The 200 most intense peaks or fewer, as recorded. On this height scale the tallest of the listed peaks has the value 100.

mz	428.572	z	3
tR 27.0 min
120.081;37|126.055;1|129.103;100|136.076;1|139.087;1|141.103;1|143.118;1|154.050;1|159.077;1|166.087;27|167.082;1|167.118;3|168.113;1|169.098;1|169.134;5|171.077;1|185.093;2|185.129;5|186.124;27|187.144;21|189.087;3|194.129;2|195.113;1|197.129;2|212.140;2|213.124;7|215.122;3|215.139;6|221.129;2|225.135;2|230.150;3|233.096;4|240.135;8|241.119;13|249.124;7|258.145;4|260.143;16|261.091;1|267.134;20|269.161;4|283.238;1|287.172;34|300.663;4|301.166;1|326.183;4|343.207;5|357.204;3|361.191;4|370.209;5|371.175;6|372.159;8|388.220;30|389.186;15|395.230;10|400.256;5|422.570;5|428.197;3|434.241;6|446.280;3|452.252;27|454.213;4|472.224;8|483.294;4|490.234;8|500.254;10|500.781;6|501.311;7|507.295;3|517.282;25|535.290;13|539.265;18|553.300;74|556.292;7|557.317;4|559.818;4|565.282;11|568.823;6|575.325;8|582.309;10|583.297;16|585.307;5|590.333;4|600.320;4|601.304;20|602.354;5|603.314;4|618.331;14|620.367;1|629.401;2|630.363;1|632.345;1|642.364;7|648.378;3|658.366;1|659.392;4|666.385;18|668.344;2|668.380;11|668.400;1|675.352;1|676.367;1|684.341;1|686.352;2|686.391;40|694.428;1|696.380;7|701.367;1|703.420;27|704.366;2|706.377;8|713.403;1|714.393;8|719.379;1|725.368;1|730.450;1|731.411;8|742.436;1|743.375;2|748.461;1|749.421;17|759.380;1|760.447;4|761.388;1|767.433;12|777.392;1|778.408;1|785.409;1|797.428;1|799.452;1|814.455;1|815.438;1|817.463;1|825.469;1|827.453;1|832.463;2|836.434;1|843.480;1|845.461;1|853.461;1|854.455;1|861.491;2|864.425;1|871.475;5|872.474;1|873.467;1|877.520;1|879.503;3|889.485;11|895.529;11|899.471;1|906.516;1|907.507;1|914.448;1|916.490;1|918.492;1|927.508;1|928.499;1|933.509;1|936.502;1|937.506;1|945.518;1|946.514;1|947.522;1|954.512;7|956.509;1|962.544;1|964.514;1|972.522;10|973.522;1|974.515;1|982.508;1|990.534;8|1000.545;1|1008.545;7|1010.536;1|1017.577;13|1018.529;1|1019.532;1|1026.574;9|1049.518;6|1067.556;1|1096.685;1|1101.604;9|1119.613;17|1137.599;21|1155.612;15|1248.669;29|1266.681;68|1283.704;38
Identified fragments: 166.087 y1, 267.134 y2, 395.230 y3, 452.252 y4, 553.300 y5, 666.385 y6, 767.433 y7, 895.529 y8, 1026.574 y9, 1155.612 y10, 258.145 b2, 389.186 b3, 517.282 b4, 618.331 b5, 731.411 b6, 832.463 b7, 889.485 b8, 1017.577 b9, 559.818 b10²⁺, 249.124 y2-H2O, 434.241 y4-H2O, 535.290 y5-H2O, 648.378 y6-H2O, 749.421 y7-H2O, 877.520 y8-H2O, 1137.599 y10-H2O, 240.135 b2-H2O, 241.119 b2-NH3, 371.175 b3-H2O, 372.159 b3-NH3, 500.254 b4-NH3, 600.320 b5-H2O, 601.304 b5-NH3, 300.663 b5-H2O²⁺, 713.403 b6-H2O, 714.393 b6-NH3, 357.204 b6-H2O²⁺, 814.455 b7-H2O, 815.438 b7-NH3, 871.475 b8-H2O, 1000.545 b9-NH3, 500.781 b9-NH3²⁺, 1101.604 b10-NH3, 230.150 a2, 361.191 a3, 590.333 a5, 703.420 a6, 861.491 a8, 422.570 parent-H2O³⁺, 1283.704 parent, 159.077 internal TG, 186.124 internal GK, 187.144 internal TI-CO, 197.129 internal TI-H2O, 215.139 internal TI, 233.096 internal EM-CO, 260.143 internal MK, 261.091 internal EM, 269.161 internal TGK-H2O, 287.172 internal TGK, 388.220 internal TGKT, 400.256 internal ITGK, 490.234 internal EMKT, 120.081 F immonium, 301.166 b5-H2O²⁺ iso1, 872.474 b8-H2O iso1
Proposed peptides: {"KEMKTITGKTF": "99%"}
Mods: none
Elemental formula: C57H98N14O17S
Theoretical neutral mass: 1282.6955 Da
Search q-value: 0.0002
Protein's organism: Homo sapiens
Precursor neutral mass: 1282.694 Da
Order taken from the database: none

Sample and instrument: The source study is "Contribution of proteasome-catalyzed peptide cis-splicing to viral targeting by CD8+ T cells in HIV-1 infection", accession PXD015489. Organism of origin: Homo sapiens. Cells lysed, HLA-I complexes immunoprecipitated with W6/32, peptides acid-eluted, RP-HPLC fractionated (odd/even pools without beta2-microglobulin), label-free LC-MS/MS on Orbitrap Fusion Lumos with de novo sequencing. Sample details: strain: C8166; material: T cell line cells; treatment: uninfected; extract: HLA class I-bound peptides (W6/32 immunoprecipitation). The peptides were not produced by a protease digestion step. Data were collected on Orbitrap Fusion Lumos.